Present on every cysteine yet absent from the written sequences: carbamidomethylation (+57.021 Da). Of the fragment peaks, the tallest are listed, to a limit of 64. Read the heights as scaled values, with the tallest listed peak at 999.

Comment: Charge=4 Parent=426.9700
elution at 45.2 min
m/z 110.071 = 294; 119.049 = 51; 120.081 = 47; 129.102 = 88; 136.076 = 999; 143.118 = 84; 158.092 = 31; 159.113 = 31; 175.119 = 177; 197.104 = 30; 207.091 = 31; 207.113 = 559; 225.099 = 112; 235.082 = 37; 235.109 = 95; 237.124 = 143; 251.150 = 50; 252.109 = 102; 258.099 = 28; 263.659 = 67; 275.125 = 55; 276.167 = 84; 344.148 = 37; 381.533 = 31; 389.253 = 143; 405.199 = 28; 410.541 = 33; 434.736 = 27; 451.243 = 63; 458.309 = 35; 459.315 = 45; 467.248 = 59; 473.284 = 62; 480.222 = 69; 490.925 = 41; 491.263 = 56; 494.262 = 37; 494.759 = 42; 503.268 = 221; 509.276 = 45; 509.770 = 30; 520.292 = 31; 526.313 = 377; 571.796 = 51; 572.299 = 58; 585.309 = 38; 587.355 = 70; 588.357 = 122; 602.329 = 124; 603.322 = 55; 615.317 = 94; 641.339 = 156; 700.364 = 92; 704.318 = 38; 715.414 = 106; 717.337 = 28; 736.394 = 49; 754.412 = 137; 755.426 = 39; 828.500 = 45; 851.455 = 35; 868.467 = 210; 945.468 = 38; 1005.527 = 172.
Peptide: AYAGLSHHNIDHLTR - almost certain
Elemental formula: C74H113N25O22 | Calculated monoisotopic mass: 1703.8492 Da | Intensity explained: 72% | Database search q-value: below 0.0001 | Taxon: Mycobacterium tuberculosis | Precursor neutral mass: 1703.851 Da | Residues the ladder does not order: A1-Y2, G4-L5, N9-I10
Fragment annotation: 110.071 [imm(H)], 136.076 [imm(Y)], 158.092 [y(1)-NH3], 175.119 [y(1)], 197.104 [SH-CO internal], 207.113 [a(2)], 225.099 [SH internal], 235.109 [b(2)], 251.150 [HL internal], 252.109 [HN internal], 263.659 [y(4)++], 275.125 [HH internal], 276.167 [y(2)], 381.533 [y(9)+++], 389.253 [y(3)], 410.541 [y(10)+++], 434.736 [y(7)++], 467.248 [y(12)+++], 480.222 [HNID internal], 490.925 [y(13)+++], 491.263 [y(13)+++ 13C], 494.262 [y(8)-H2O++], 494.759 [y(8)-NH3++], 503.268 [y(8)++], 526.313 [y(4)], 571.796 [y(9)++], 572.299 [y(9)++ 13C], 615.317 [y(10)++], 641.339 [y(5)], 700.364 [y(12)++], 868.467 [y(7)], 1005.527 [y(8)]
Probable co-eluting peptide: AKNHLLEANLR [z=3] - 451.243 [b(4)], 473.284 [y(4)], 602.329 [y(5)], 715.414 [y(6)], 828.500 [y(7)]

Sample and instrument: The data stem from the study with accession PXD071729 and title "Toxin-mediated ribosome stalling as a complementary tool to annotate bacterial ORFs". Material from Mycobacterium tuberculosis H37Rv was analysed. Digestion of the proteins employed trypsin. The instrument used was Orbitrap Eclipse.